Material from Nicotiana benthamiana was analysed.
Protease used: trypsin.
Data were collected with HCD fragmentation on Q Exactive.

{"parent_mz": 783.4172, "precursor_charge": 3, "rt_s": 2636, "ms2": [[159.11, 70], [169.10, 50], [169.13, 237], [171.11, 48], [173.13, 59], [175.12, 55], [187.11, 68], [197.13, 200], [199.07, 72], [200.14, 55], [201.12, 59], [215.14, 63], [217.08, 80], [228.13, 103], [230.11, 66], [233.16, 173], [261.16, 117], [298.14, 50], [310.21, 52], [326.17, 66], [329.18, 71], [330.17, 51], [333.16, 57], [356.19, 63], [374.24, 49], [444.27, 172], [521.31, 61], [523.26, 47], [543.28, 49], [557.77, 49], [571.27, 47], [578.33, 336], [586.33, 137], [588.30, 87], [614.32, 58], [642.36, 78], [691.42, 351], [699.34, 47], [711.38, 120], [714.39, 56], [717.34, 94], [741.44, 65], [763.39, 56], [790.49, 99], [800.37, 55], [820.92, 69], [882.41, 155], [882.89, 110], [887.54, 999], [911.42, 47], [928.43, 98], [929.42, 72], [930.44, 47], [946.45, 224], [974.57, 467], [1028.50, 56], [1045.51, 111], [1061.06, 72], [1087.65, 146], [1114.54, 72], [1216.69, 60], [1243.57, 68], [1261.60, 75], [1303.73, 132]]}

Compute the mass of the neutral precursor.
The neutral mass is 2347.230 Da, from (m/z − 1.00728) × 3.

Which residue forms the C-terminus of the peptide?
Lysine, written K.

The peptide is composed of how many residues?
The peptide is 22 residues long.

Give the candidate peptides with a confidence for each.
VSSSNLETQVSELSPVLGFQVK
Match confidence: 99%

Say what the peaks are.
159.11 = a2; 169.10 = b2-18; 169.13 = internal-PV-28; 171.11 = internal-LG; 173.13 = internal-LS-28; 187.11 = b2; 197.13 = internal-PV; 199.07 = internal-SE-18; 200.14 = internal-NL-28; 201.12 = internal-LS; 217.08 = internal-SE; 228.13 = internal-NL; 230.11 = internal-TQ; 261.16 = y4^2+; 310.21 = internal-PVL; 329.18 = internal-TQV; 330.17 = internal-SEL; 333.16 = internal-GFQ; 374.24 = y3; 444.27 = y8^2+; 521.31 = y4; 571.27 = b6-17; 578.33 = y5; 588.30 = b6; 642.36 = internal-PVLGFQ; 691.42 = y6; 699.34 = b7-18; 717.34 = b7; 790.49 = y7; 800.37 = b8-18; 887.54 = y8; 928.43 = b9-18; 929.42 = b9-17; 946.45 = b9; 974.57 = y9; 1045.51 = b10; 1087.65 = y10; 1114.54 = b11-18; 1216.69 = y11; 1243.57 = b12-18; 1261.60 = b12; 1303.73 = y12

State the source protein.
Uncharacterized protein LOC104222647 (LOC104222647, A0A1U7WC08, Nicotiana sylvestris), residues 362 to 383; it is shared, with other genes numbering 1.